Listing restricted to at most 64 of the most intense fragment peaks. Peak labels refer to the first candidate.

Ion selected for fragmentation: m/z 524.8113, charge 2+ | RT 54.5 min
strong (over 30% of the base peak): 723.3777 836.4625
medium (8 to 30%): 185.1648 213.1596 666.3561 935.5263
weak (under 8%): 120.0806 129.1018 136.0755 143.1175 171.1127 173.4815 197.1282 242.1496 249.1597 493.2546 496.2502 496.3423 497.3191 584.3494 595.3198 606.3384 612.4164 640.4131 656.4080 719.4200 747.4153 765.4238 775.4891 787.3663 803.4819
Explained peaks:
- y4, 496.2502
- y5, 595.3198
- y6, 666.3561
- y7, 723.3777
- y8, 836.4625
- y9, 935.5263
- b2, 213.1596
- a2, 185.1648
- internal LG-CO, 143.1175
- internal LG, 171.1127
- internal LGA, 242.1496
- imm. Y, 136.0755
Likeliest peptide: LVLGAVRSYA
Confidence: almost certain
Monoisotopic mass: 1047.6077 Da
Mass error: +0.3 ppm
Explained intensity: 87%
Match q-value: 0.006
Protein: Lysosome-associated membrane glycoprotein 2 (LAMP2, P13473)
Position in protein: 19-28
Measured neutral mass: 1047.608 Da

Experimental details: The sample analysed here came from Homo sapiens. Sample details: run type: fraction series; strain: SK-N-MC expressing HLA-A*02:01; material: cells; health: Ewing sarcoma; treatment: untreated; extract: HLA class I peptides (bb7.2 immunoprecipitation); fraction: 9. No digest: the peptides were measured without adding a protease. Instrument | Orbitrap Fusion.